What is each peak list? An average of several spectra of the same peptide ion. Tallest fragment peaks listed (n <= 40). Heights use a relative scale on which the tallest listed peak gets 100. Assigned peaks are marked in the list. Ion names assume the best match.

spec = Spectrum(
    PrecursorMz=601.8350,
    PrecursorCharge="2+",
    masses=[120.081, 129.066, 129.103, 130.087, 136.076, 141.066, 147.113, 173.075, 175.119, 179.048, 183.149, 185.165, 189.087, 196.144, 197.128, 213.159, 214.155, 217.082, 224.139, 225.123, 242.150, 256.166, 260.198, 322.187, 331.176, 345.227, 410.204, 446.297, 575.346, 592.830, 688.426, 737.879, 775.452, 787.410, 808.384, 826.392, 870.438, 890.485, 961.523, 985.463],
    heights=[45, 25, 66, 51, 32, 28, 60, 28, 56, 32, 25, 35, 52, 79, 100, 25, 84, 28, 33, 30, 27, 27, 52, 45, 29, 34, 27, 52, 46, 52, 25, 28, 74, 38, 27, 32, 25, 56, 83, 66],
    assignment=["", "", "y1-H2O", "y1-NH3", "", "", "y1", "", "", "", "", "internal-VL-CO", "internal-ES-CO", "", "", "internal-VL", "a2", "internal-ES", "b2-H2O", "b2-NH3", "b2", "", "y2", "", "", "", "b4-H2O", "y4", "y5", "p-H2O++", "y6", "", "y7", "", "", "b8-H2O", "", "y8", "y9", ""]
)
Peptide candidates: {"QLADSLESVLK": "very high"}
Calculated monoisotopic mass: 1201.6554 Da
Matched intensity: 56%
Bond coverage: 8 of 10
Protein: Uncharacterized protein YgaM (ygaM, P0ADQ7)
Taxon: Escherichia coli

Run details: Biological source: Escherichia coli. How were the ions fragmented? By HCD.